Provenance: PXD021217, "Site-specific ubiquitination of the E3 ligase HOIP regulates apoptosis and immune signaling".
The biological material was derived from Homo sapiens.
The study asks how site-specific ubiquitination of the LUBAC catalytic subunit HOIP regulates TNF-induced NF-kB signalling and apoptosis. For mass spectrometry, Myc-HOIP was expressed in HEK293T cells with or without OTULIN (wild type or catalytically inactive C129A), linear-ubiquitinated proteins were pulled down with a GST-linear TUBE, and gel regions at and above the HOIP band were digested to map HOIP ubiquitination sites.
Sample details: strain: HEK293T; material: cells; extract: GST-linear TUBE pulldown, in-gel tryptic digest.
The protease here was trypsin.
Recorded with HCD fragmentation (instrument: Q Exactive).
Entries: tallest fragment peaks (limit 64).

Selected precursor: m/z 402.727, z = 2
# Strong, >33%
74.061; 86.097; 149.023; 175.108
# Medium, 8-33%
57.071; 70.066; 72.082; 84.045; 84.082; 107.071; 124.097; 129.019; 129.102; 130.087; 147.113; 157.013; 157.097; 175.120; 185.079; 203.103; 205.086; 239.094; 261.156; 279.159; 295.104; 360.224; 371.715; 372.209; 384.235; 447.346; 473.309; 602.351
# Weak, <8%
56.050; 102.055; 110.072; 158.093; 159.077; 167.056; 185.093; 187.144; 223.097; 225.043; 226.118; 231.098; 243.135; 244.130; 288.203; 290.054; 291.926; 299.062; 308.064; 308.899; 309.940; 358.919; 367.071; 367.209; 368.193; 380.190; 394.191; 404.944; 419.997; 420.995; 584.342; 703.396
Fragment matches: 147.113 [y(1)+]; 261.156 [y(2)+]; 360.224 [y(3)+]; 473.309 [y(4)+]; 602.351 [y(5)+]; 703.396 [y(6)+]; 203.103 [b(2)+]; 129.102 [y(1)-H2O+]; 130.087 [y(1)-NH3+]; 244.130 [y(2)-NH3+]; 584.342 [y(5)-H2O+]; 185.093 [b(2)-H2O+]; 74.061 [a(1)+]; 175.108 [a(2)+]; 72.082 [imm. V]; 84.045 [imm. E-H2O]; 84.082 [imm. K-NH3]; 86.097 [imm. L/I]; 102.055 [imm. E]
Potential peptides:
  TTELVNK - 0.99
Molecular formula: C34H61N9O13 | Share of listed intensity explained: 42% | Cleavages seen: 6 of 6 | Species: Homo sapiens | Residues whose order the peaks leave open: none